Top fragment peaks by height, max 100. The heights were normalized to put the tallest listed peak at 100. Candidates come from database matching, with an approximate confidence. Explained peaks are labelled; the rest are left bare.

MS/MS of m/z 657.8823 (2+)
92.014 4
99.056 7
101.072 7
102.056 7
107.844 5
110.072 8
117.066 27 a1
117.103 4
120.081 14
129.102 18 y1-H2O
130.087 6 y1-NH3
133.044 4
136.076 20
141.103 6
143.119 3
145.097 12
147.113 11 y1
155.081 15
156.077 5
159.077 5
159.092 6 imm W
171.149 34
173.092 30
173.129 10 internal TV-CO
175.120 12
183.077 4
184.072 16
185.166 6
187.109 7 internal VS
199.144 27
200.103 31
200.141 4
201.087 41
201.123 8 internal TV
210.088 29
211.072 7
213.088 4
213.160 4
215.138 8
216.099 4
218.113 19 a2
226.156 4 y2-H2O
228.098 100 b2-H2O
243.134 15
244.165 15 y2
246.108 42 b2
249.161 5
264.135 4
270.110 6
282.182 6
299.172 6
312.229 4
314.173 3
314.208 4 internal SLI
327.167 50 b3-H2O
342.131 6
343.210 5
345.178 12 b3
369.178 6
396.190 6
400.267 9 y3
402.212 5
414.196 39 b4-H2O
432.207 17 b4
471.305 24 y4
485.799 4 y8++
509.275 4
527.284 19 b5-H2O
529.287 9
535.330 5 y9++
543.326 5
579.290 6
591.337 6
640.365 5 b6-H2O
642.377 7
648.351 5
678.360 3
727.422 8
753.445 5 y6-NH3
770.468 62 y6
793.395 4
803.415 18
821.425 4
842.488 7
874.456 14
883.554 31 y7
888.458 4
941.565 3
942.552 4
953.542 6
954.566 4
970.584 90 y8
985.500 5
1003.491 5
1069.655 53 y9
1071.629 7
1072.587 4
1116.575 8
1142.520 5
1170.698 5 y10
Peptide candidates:
1) [+57.0215]-STVSLIWARPK 0.85
Modified residues: carbamidomethylation on the N-terminus
Molecular formula: C60H99N17O16
Calculated monoisotopic mass: 1313.7456 Da
Mass error: +3.4 ppm
Backbone bonds with an ion: 9 of 10
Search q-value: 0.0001

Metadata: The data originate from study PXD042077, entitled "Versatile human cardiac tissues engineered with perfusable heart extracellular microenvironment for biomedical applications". Derived from Sus scrofa domesticus. Recorded for this sample: material: decellularized heart extracellular matrix hydrogel. Protease: trypsin. Setup: Q Exactive HF, HCD.